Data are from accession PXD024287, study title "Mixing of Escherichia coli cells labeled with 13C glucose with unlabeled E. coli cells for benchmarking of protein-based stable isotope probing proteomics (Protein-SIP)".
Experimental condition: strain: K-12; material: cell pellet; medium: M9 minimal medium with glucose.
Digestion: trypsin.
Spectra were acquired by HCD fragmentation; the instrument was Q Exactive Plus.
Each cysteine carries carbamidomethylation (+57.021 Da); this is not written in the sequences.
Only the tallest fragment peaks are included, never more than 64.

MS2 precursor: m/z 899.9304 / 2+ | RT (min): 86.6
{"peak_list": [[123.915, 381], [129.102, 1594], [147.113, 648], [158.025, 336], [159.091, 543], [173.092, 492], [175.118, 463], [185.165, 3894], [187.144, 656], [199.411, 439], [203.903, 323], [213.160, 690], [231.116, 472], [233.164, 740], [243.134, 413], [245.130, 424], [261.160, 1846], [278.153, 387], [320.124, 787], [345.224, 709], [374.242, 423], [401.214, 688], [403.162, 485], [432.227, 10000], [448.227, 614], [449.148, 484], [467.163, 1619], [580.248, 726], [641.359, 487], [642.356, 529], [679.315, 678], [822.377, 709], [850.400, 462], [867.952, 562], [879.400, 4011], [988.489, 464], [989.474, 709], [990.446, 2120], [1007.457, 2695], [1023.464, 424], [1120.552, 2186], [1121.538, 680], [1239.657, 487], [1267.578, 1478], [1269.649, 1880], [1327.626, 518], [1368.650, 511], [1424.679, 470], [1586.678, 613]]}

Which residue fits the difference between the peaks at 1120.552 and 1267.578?
gap=147.026; residue=methionine (M) with oxidation; residue mass=147.035

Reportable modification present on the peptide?
Yes, the peptide has deamidation on N3 and oxidation on M6.

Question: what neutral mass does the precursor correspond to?
1797.846 Da, where the mass equals 2 times (m/z − 1.00728).

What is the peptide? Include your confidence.
VIN(+0.98)GFM(+15.99)IQGGGFEPGMK (0.95)

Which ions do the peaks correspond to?
129.102 y1-H2O, 147.113 y1, 185.165 a2, 213.160 b2, 278.153 y2, 320.124 int N(+0.98)GF, 432.227 y4, 679.315 b6, 822.377 y8, 850.400 y16(2+), 879.400 y9, 990.446 y10-NH3, 1007.457 y10, 1120.552 y11, 1267.578 y12, 1586.678 y15

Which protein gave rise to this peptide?
Peptidyl-prolyl cis-trans isomerase B (ppiB, P23869), residues 44 to 60.

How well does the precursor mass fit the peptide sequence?
The m/z should be 899.9288 in theory, so the error is +1.8 ppm.